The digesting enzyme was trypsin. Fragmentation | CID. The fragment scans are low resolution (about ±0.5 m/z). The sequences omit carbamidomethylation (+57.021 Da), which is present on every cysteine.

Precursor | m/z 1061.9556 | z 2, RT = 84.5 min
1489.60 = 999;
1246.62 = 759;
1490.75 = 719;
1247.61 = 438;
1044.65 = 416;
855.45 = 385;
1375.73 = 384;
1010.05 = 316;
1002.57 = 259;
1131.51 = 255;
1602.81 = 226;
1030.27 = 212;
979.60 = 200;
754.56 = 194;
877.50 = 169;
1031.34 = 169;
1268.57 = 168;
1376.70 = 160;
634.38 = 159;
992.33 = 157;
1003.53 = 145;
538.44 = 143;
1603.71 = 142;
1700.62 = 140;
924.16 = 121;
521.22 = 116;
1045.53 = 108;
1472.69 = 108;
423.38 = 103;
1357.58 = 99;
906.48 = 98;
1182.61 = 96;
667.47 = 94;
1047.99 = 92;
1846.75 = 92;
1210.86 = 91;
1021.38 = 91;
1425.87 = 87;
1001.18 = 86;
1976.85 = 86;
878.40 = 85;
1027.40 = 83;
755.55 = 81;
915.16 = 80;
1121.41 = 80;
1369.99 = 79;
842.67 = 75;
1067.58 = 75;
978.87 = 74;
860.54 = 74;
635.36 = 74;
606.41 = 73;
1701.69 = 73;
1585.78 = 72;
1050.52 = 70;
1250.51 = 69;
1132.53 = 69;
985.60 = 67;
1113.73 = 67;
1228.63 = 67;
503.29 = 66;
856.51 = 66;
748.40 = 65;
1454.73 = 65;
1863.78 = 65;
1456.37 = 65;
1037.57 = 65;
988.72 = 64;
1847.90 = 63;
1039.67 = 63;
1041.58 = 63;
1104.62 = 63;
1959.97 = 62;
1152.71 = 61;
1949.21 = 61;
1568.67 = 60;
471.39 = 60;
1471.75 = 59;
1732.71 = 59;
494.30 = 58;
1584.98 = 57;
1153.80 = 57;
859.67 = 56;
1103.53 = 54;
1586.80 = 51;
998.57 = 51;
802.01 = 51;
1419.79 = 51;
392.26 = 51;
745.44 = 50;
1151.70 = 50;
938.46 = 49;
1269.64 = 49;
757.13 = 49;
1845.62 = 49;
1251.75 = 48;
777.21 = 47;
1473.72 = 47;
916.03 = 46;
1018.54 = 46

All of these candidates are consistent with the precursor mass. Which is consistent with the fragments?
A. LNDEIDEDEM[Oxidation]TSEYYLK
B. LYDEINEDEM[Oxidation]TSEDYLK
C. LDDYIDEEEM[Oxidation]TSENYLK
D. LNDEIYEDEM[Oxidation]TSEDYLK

Answer: B, LYDEINEDEM[Oxidation]TSEDYLK. The matched b and y ions number 6 for A, 29 for B, 7 for C and 20 for D.

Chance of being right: 99%
Peaks accounted for: [(392.26, "b3"), (423.38, "y3"), (503.29, "b4-H2O"), (521.22, "b4"), (538.44, "y4"), (606.41, "a5"), (634.38, "b5"), (635.36, "b5 iso1"), (667.47, "y5"), (745.44, "y12^2"), (748.40, "b6"), (754.56, "y6"), (755.55, "y6 iso1"), (802.01, "y13^2"), (855.45, "y7"), (856.51, "y7 iso1"), (860.54, "b7-NH3"), (877.50, "b7"), (878.40, "b7 iso1"), (924.16, "y15^2"), (985.60, "y8-NH3"), (992.33, "b8"), (1002.57, "y8"), (1003.53, "y8 iso1"), (1103.53, "b9-H2O"), (1104.62, "b9-NH3"), (1121.41, "b9"), (1131.51, "y9"), (1132.53, "y9 iso1"), (1228.63, "y10-H2O"), (1246.62, "y10"), (1247.61, "y10 iso1"), (1250.51, "b10-H2O"), (1268.57, "b10"), (1269.64, "b10 iso1"), (1357.58, "y11-H2O"), (1375.73, "y11"), (1376.70, "y11 iso1"), (1471.75, "y12-H2O"), (1472.69, "y12-NH3"), (1473.72, "y12-NH3 iso1"), (1489.60, "y12"), (1490.75, "y12 iso1"), (1568.67, "b13-NH3"), (1602.81, "y13"), (1603.71, "y13 iso1"), (1700.62, "b14"), (1701.69, "b14 iso1"), (1846.75, "y15 or b15-NH3"), (1863.78, "b15"), (1959.97, "b16-NH3"), (1976.85, "b16")]